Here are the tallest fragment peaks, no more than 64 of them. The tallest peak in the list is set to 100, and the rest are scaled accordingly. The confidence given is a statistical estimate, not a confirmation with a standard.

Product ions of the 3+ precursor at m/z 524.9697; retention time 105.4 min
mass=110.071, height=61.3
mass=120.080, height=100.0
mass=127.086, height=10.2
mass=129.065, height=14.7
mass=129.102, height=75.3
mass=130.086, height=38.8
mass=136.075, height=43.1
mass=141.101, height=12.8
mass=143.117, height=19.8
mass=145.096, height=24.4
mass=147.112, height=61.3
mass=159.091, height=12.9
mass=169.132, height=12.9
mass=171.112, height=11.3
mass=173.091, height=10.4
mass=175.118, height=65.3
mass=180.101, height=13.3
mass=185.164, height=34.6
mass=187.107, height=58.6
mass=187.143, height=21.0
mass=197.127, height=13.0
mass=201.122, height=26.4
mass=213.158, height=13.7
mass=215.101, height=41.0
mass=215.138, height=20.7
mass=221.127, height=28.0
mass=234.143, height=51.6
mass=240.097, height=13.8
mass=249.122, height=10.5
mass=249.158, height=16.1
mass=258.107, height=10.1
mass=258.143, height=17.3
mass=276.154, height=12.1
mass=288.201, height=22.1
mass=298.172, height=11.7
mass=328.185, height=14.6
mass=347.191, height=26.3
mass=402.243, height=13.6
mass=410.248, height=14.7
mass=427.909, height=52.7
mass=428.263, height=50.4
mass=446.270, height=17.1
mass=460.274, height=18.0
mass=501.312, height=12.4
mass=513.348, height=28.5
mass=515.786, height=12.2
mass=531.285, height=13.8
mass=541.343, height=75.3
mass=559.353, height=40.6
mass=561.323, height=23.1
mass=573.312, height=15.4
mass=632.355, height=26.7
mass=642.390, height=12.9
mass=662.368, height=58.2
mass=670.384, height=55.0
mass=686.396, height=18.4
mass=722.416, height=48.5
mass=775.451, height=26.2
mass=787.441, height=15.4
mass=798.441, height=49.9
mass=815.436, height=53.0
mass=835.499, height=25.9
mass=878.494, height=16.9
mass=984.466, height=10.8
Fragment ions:
| m/z | ion |
|---|---|
| 147.112 | y1 |
| 276.154 | y2 |
| 347.191 | y3 |
| 460.274 | y4 |
| 561.323 | y5 |
| 662.368 | y6 |
| 775.451 | y7 |
| 428.263 | b4 |
| 541.343 | b5 |
| 670.384 | b6 |
| 798.441 | b7 |
| 129.102 | y1-H2O |
| 130.086 | y1-NH3 |
| 258.143 | y2-H2O |
| 410.248 | b4-H2O |
| 513.348 | a5 |
| 642.390 | a6 |
Hits:
1) RGLTIEQLTTLAEK: 99%
Formula: C68H121N19O23 | Share of listed intensity explained: 35% | Bond coverage: 10 of 13 | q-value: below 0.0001 | Neutral mass: 1571.887 Da | Stretches of unproven order: R1-T4

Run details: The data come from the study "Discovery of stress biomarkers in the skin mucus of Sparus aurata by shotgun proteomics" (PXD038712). The sample was sourced from Sparus aurata. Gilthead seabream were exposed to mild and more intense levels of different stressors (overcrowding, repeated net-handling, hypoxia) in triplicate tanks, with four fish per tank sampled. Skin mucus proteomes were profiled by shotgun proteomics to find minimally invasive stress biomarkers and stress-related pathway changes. Sample details: material: skin mucus; treatment: hypoxia. The digesting enzyme was trypsin. Mass spectrometer: Q Exactive.